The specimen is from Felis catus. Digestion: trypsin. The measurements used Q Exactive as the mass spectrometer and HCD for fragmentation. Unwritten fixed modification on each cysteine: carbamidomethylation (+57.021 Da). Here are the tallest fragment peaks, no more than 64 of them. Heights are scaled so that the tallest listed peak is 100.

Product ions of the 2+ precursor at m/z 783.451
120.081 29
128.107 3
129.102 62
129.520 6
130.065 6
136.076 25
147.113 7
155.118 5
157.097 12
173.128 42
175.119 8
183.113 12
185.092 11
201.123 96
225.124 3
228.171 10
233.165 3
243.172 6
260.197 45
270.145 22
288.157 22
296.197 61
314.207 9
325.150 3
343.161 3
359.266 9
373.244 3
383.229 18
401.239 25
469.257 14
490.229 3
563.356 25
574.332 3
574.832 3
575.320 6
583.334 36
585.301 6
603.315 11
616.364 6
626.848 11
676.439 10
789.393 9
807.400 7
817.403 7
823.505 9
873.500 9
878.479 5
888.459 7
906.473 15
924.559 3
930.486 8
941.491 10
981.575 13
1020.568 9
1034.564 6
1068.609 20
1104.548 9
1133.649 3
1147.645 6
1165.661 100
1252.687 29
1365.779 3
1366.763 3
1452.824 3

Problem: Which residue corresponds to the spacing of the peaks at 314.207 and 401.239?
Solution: Between the peaks lies a gap of 87.032, matching serine (S), for which the residue mass is 87.032.

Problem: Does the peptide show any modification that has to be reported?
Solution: No modifications to list.

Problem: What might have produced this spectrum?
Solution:
* LSLSPSGTFLGFVKL, near certain

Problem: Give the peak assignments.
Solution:
* 260.197 = y2 +KL
* 359.266 = y3 +V
* 563.356 = y5 +GF
* 676.439 = y6 +L
* 823.505 = y7 +F
* 924.559 = y8 +T
* 981.575 = y9 +G
* 1068.609 = y10 +S
* 1165.661 = y11 +P
* 583.334 = y11(2+)
* 1252.687 = y12 +S
* 626.848 = y12(2+)
* 1365.779 = y13 +L
* 201.123 = b2 +LS
* 314.207 = b3 +L
* 401.239 = b4 +S
* 243.172 = y2-NH3
* 1147.645 = y11-H2O
* 574.332 = y11-H2O(2+)
* 183.113 = b2-H2O
* 296.197 = b3-H2O
* 383.229 = b4-H2O
* 173.128 = a2
* 373.244 = a4
* 157.097 = int. SP-CO
* 185.092 = int. SP
* 228.171 = int. VK
* 270.145 = int. SLS-H2O
* 288.157 = int. SLS
* 343.161 = int. PSGT
* 490.229 = int. PSGTF
* 603.315 = int. PSGTFL
* 120.081 = immonium F
* 574.832 = y11-H2O(2+)+i

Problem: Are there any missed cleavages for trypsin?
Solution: 1; cleavage was missed after K14.

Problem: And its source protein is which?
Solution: THD domain-containing protein (TNFSF13, A0ABI7Y1X9), residues 286 to 300; it is shared, with other genes numbering 1.

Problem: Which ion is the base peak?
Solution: The identity of the m/z 1165.661 peak is y11: the last 11 residues (PSGTFLGFVKL), charge 1+.

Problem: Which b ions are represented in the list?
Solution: b2, b3 and b4.